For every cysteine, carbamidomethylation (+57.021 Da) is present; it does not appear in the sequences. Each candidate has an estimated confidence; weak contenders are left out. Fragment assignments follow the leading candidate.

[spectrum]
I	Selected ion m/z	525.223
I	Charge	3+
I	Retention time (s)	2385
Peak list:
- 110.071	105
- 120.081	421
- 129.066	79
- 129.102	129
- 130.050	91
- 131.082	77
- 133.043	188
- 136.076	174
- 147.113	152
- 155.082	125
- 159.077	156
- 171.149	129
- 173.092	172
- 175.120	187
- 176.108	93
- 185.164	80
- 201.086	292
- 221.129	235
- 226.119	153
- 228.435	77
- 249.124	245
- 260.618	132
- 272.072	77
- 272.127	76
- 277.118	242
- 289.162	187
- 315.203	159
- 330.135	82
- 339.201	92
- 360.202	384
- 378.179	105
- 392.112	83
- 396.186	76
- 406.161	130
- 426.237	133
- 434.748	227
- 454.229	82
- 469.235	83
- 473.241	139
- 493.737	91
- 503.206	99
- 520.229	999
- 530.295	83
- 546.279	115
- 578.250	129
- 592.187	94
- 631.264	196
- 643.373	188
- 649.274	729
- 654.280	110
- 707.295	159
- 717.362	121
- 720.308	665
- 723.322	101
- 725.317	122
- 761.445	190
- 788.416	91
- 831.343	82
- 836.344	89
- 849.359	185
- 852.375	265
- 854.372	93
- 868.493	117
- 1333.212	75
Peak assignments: 175.120: y1, 289.162: y2, 360.202: y3, 520.229: y4, 260.618: y4^2+, 649.274: y5, 720.308: y6, 849.359: y7, 249.124: b2, 396.186: b3, 654.280: b5, 725.317: b6, 503.206: y4-NH3, 631.264: y5-H2O, 831.343: y7-H2O, 378.179: b3-H2O, 707.295: b6-H2O, 836.344: b7-H2O, 221.129: a2, 173.092: int EA-CO, 201.086: int EA, 277.118: int FE, 406.161: int FEE, 120.081: imm F, 133.043: imm C(cam)
Proposed sequence: FTFEEAEAECANR
Confidence: very high
Calculated mass: 1572.6515 Da
Protein match: Versican core protein (Fragments) (Vcan, Q9ERB4)
Protein positions: 261-273
Species: Rattus norvegicus
Neutral mass: 1572.647 Da

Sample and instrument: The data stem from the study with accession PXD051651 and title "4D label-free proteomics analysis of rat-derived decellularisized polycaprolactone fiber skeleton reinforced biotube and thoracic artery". The sample is from Rattus norvegicus. Conditions of this sample: material: decellularized polycaprolactone fiber reinforced biotube. Cleavage enzyme: trypsin. Run on Orbitrap Fusion, fragmented with HCD.